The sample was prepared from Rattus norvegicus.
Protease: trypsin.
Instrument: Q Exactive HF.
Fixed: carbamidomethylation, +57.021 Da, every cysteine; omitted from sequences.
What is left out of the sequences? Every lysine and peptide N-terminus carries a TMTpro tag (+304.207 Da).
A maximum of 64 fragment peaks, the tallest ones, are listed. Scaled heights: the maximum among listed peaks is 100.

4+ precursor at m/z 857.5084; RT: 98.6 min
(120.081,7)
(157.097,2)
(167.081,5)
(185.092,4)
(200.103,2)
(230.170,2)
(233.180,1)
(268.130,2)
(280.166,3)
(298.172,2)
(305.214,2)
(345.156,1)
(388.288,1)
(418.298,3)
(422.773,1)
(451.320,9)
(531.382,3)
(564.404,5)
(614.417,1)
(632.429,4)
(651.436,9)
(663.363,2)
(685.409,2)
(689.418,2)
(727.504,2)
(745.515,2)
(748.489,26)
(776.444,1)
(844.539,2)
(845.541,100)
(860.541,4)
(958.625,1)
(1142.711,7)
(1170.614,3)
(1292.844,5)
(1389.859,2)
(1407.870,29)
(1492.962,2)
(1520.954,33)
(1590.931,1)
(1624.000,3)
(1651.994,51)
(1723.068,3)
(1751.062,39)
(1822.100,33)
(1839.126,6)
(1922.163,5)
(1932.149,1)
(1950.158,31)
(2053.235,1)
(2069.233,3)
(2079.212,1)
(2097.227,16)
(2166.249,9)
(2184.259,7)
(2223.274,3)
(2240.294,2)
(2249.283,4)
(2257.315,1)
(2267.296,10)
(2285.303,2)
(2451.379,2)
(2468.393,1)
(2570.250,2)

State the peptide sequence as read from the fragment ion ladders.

Precursor at m/z 857.5084 and 4+, hence neutral mass 3426.004 Da.

For the y series, read from the C-terminus and start from water plus a proton (19.018):
y1 451.320: +432.302 = K(+304.21)
y2 564.404: +113.084 = L/I
y3 651.436: +87.032 = S
y4 748.489: +97.053 = P
y5 845.541: +97.052 = P
y6 958.625: +113.084 = L/I
y8 1142.711: +184.086 = a gap (could be P + S, in either order)
Spacing between the final y ion and MH+: 2284.30 = residues not identified by this step

The b-ion series, read from the N-terminus, with a start of 1.007 (one proton):
b1 418.298: +417.291 = L/I with the terminal +304.21
b2 531.382: +113.084 = L/I
b3 632.429: +101.047 = T
b4 745.515: +113.086 = L/I
b5 860.541: +115.026 = D
b6 1292.844: +432.303 = K(+304.21)
b7 1407.870: +115.026 = D
b8 1520.954: +113.084 = L/I
b9 1651.994: +131.040 = M
b10 1751.062: +99.068 = V
b11 1822.100: +71.038 = A
b12 1950.158: +128.058 = Q
b13 2097.227: +147.069 = F
b14 2184.259: +87.032 = S
b15 2285.303: +101.044 = T

These steps get as far as LLTLDKDLMVAQFST<184.086>LPPSLK, leaving the gaps open. Any L could be I.

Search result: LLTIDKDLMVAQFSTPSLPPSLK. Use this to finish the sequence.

The gap of 184.086 is PS, calculated 184.085.
Peptide mass: 3426.003 Da (calculated).

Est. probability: 99%
Identified fragments: 120.081 imm F, 157.097 internal-PS-CO, 167.081 internal-PS-H2O, 185.092 internal-PS, 200.103 internal-AQ, 305.214 tag ion, 418.298 b1, 451.320 y1, 531.382 b2, 564.404 y2, 614.417 b3-H2O, 632.429 b3, 651.436 y3, 663.363 internal-DKD, 727.504 b4-H2O, 745.515 b4, 748.489 y4, 776.444 internal-IDKD, 845.541 y5, 860.541 b5, 958.625 y6, 1142.711 y8, 1292.844 b6, 1389.859 b7-H2O, 1407.870 b7, 1492.962 a8, 1520.954 b8, 1624.000 a9, 1651.994 b9, 1723.068 a10, 1751.062 b10, 1822.100 b11, 1922.163 a12, 1932.149 b12-H2O, 1950.158 b12, 2069.233 a13, 2079.212 b13-H2O, 2097.227 b13, 2166.249 b14-H2O, 2184.259 b14, 2257.315 a15, 2267.296 b15-H2O, 2285.303 b15, 2451.379 b17-H2O